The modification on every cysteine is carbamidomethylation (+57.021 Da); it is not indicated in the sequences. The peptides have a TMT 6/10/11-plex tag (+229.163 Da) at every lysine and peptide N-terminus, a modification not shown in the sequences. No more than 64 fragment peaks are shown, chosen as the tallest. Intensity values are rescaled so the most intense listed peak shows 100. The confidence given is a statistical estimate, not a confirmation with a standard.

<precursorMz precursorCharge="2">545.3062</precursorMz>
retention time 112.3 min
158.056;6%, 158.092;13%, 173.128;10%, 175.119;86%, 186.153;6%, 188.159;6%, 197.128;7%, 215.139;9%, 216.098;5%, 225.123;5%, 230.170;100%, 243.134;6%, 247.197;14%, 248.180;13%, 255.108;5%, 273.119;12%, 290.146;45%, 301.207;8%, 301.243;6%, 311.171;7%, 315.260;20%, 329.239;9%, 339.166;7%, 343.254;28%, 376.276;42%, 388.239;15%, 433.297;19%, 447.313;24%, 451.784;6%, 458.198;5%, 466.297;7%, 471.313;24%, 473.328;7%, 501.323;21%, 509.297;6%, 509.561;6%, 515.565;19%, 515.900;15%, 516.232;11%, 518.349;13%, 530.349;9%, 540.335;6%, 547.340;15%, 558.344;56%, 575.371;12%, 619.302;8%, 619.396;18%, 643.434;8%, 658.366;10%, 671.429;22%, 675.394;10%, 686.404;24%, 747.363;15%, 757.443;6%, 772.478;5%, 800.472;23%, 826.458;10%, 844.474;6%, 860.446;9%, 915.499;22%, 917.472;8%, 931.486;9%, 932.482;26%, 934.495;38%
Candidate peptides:
* IQSLEDR 98%
PTMs: only the fixed ones
Chemical formula: C43[13C]4H81N12[15N]O16
Calculated monoisotopic mass: 1088.6029 Da
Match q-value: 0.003
Observed mass: 1088.598 Da
Order not fixed by the main ion series: none
Peak labels: 158.092: y1-NH3, 175.119: y1, 230.170: intact tag, 273.119: y2-NH3, 290.146: y2, 315.260: a1, 343.254: b1, 471.313: b2, 530.349: a3, 540.335: b3-H2O, 558.344: b3, 619.302: y5, 643.434: a4, 671.429: b4, 747.363: y6, 772.478: a5, 800.472: b5, 915.499: b6
Probably mixed in: ASLGQASIQNGK (3+), giving 376.276: y1, 388.239: b2, 433.297: y2, 501.323: b3, 547.340: y3, 675.394: y4, 686.404: b5, 757.443: b6, 844.474: b7

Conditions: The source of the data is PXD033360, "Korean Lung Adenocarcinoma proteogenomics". The sample is from Homo sapiens. Sample details: material: lung tissue; clinical group: never-smoker lung adenocarcinoma without EGFR or ALK alteration; extract: tryptic peptides, high-pH reversed-phase fraction, global proteome; fraction: 7. Proteolytic enzyme: trypsin. Which instrument and fragmentation? Q Exactive and HCD.